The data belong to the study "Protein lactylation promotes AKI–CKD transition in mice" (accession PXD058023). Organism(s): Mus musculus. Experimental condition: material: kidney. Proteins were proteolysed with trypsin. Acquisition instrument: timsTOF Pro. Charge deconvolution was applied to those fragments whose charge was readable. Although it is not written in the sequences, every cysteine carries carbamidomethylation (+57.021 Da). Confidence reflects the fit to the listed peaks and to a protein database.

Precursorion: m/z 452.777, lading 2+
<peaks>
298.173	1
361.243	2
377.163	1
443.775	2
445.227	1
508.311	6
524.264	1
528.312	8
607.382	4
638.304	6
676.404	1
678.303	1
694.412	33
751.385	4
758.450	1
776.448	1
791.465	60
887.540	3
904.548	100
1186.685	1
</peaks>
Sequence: LPSVFK(+86.04)K (confidence 0.90)
Modified residues: hydroxyisobutyrylation on K6; Formula: C44H73N9O11; Explained intensity: 88%; Bonds covered: 6 of 6; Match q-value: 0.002; Observed mass: 903.539 Da
Annotation: 904.55 is precursor, 791.47 is y6, 694.41 is y5, 508.31 is y3, 607.38 is y4, 443.78 is precursor-H2O++, 361.24 is y2, 676.40 is y5-H2O, 758.45 is b6, 298.17 is b3